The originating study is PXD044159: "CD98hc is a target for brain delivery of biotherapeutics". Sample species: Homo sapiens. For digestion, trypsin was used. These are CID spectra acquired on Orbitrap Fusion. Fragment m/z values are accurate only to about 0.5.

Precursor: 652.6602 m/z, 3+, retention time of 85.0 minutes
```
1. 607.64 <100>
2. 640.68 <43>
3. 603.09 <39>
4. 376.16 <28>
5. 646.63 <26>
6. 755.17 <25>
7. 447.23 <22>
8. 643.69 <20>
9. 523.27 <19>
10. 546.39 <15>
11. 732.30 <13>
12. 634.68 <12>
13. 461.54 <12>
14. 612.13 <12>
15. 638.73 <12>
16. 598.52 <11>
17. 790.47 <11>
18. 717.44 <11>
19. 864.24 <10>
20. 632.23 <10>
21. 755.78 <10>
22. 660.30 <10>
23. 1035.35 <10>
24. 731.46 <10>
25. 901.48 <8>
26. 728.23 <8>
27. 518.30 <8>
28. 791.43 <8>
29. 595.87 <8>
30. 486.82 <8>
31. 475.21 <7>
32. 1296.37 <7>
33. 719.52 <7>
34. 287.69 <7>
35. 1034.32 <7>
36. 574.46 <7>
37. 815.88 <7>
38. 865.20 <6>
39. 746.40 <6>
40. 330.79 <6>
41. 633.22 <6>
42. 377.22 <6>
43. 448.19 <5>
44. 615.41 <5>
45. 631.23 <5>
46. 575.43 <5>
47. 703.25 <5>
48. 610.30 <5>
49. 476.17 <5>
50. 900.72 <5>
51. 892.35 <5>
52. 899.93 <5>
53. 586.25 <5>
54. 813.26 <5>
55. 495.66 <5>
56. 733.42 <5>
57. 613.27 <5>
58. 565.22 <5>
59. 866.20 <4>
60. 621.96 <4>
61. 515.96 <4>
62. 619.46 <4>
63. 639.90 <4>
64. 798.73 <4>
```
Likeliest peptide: MDENEFVAVTSTNAAK(+229.16)
Conf.: 99%
Modifications: a TMT 6/10/11-plex tag on K16
Molecular formula: C80[13C]4H135N20[15N]O30S
Mass error: +4.0 ppm
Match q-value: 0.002
Source protein: Dihydropyrimidinase-related protein 4 (DPYSL4, O14531)
Neutral mass: 1954.959 Da
Peak labels:
376.16,y_1
377.22,y_1 M+1
447.23,y_2
448.19,y_2 M+1
518.30,y_3
546.39,y_9^2
595.87,y_10^2
603.09,b_11-H2O^2
612.13,b_11^2
632.23,y_4
633.22,y_4 M+1
646.63,p-H2O^3
660.30,y_11-H2O^2
746.40,b_14-H2O^2
755.17,b_14^2
1035.35,b_9